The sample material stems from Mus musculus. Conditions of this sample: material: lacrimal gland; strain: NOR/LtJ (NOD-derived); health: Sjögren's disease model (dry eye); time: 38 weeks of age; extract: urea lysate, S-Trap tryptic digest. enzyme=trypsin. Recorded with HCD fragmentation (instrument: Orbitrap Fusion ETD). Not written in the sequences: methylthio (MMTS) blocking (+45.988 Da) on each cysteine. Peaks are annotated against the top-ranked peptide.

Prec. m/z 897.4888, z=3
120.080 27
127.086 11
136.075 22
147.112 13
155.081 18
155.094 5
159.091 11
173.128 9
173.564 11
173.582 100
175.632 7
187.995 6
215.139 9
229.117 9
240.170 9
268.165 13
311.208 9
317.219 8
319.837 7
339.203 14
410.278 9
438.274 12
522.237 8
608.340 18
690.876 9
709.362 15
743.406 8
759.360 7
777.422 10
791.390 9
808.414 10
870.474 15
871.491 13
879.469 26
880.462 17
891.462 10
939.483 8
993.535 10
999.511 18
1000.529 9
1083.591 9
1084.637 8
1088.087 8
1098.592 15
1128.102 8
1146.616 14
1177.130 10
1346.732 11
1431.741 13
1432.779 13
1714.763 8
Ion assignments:
147.112: y1
317.219: y3
608.340: y5
870.474: y7
999.511: y8
1098.592: y9
1431.741: y12
155.081: b2
268.165: b3
339.203: b4
438.274: b5
1146.616: b11
1346.732: b13
127.086: a2
240.170: a3
311.208: a4
410.278: a5
120.080: Imm-F
136.075: Imm-Y
First choice: GPLAVTEELHVISFVVEYVYQGLK
Probability: 99%
Competing matches: n/a
Monoisotopic mass: 2689.4367 Da
Precursor error: +2.9 ppm
Matched intensity: 39%
Bond coverage: 13 of 23
Taxon: Mus musculus
Neutral mass: 2689.445 Da
Order not shown by the fragments: G1-P2, T6-V11, F14-V15, Y18-V19, Y20-Q21, G22-L23